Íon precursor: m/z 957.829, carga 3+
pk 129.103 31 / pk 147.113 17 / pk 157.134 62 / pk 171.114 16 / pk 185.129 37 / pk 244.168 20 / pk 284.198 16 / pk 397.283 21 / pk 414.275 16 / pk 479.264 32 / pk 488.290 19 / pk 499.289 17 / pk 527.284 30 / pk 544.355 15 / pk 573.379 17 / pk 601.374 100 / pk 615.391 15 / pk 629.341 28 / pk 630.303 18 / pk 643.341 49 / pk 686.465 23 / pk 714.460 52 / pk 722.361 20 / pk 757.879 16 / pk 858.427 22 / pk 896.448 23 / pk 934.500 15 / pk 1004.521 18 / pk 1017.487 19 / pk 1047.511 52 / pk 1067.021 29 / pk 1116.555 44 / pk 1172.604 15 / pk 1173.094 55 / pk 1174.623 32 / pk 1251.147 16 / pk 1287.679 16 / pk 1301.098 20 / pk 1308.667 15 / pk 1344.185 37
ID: AIADGVIVVDKTMSSGFN[+0.9840]MYKPADVNK
Assignment confidence: 0.65
What each peak is: a2+ (157.134); y21++ (1173.094); y9-H2O+ (1047.511); y6+ (643.341); y20++ (1116.555); b2+ (185.129); y25++ (1344.185); y1-H2O+ (129.103); b6+ (527.284); y19++ (1067.021); y25+++ (896.448); y18++ (1017.487); y1+ (147.113); a6+ (499.289); y23++ (1251.147); y8+ (934.500); y24++ (1308.667)

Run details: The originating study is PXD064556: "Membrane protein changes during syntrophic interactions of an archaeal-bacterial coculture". Species in the dataset: Nitratidesulfovibrio vulgaris str. Hildenborough and Methanococcus maripaludis S2. The sample: material: whole cells; medium: CCMA medium, anaerobic, 37 °C; time: stationary phase. Cleavage enzyme: trypsin. Mass spectrometer Orbitrap Exploris 480, fragmentation HCD.